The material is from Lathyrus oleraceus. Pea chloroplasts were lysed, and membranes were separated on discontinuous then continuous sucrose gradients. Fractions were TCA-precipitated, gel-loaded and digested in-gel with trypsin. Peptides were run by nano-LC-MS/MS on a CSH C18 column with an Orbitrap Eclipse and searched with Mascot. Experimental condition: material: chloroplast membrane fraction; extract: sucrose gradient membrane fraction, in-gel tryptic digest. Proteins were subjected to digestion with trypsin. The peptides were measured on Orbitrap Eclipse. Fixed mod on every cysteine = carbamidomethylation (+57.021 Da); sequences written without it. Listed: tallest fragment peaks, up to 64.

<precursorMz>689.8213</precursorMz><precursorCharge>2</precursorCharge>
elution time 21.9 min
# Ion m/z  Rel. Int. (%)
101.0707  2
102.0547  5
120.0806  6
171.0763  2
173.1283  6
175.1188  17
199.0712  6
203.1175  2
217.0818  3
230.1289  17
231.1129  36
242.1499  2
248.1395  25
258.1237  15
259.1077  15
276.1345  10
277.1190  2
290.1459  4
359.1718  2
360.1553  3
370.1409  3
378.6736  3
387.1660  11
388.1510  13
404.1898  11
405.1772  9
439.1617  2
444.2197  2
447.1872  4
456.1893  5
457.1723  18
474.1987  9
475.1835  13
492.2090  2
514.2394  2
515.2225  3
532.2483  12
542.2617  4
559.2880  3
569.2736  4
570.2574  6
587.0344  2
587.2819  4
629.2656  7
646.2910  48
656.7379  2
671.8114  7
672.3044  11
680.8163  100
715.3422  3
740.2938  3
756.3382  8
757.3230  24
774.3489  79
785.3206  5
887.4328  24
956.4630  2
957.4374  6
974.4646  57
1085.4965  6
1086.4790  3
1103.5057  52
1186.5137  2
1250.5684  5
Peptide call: QFESIQNQNDR
Conf.: high, 99%
Formula: C56H87N19O22 | Calculated mass: 1377.6273 Da | From protein: Protein TRIGALACTOSYLDIACYLGLYCEROL 4, chloroplastic (KIW84_014172, A0A9D5BMH1) | Location: 332-342 | Taxon: Pisum sativum | Observed mass: 1377.628 Da | Residues the ladder does not order: none
Matched peaks: 101.0707 -> a1; 102.0547 -> Imm-E; 120.0806 -> Imm-F; 175.1188 -> y1; 199.0712 -> internal-ES-H2O; 217.0818 -> internal-ES; 242.1499 -> internal-IQ; 248.1395 -> a2; 258.1237 -> b2-H2O; 259.1077 -> b2-NH3; 276.1345 -> b2; 277.1190 -> internal-FE; 290.1459 -> y2; 378.6736 -> y6-H2O²⁺; 387.1660 -> b3-H2O; 388.1510 -> b3-NH3; 404.1898 -> y3; 405.1772 -> b3; 444.2197 -> y7²⁺; 474.1987 -> b4-H2O; 475.1835 -> b4-NH3; 492.2090 -> b4; 514.2394 -> y4-H2O; 515.2225 -> y4-NH3; 532.2483 -> y4; 587.2819 -> b5-H2O; 629.2656 -> y5-NH3; 646.2910 -> y5; 680.8163 -> precursor-H2O²⁺; 715.3422 -> b6-H2O; 756.3382 -> y6-H2O; 757.3230 -> y6-NH3; 774.3489 -> y6; 887.4328 -> y7; 956.4630 -> y8-H2O; 957.4374 -> b8-H2O; 974.4646 -> y8; 1085.4965 -> y9-H2O; 1086.4790 -> y9-NH3; 1103.5057 -> y9; 1186.5137 -> b10-H2O; 1250.5684 -> y10